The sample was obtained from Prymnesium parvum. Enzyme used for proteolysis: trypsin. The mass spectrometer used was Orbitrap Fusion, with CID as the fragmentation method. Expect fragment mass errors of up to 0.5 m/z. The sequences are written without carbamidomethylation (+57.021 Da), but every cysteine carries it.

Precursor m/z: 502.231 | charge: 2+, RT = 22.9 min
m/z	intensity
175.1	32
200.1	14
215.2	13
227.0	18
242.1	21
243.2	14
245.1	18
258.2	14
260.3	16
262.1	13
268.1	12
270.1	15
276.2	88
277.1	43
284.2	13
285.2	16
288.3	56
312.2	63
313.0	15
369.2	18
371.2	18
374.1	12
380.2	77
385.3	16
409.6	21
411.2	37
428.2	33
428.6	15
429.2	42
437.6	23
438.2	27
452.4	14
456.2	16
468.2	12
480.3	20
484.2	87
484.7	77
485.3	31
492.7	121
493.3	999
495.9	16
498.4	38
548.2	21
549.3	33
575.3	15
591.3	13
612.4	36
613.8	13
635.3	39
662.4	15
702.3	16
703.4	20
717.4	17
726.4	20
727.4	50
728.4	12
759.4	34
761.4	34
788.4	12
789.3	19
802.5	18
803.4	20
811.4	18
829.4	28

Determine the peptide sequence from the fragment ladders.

Precursor (2+) at m/z 502.231: neutral mass 1002.447 Da.

y ladder (C-terminus first), start = water + proton (19.018):
y1 175.1: +156.1 = R
y2 312.2: +137.1 = H
y3 411.2: +99.0 = V
y4 498.4: +87.2 = S
y5 612.4: +114.0 = N
y6 759.4: +147.0 = F
The whole peptide (MH+) lies 244.1 above the last y ion, matching a mass that would fit D + E, or F + P, or L/I + M, or M(+15.99) + P

What the steps support is [gap 244.1]FNSVHR; they leave the rest open.

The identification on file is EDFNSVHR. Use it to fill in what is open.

- ED: calculated 244.070, observed 244.1
Whole peptide: calculated 1002.452 Da, measured 1002.447.

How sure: secure, 99%
Peak labels: y(1) = 175.1, y(2) = 312.2, y(3) = 411.2, y(4) = 498.4, y(5) = 612.4, y(6) = 759.4, b(7) = 829.4, y(4)-H2O = 480.3, precursor-H2O 2+ = 493.3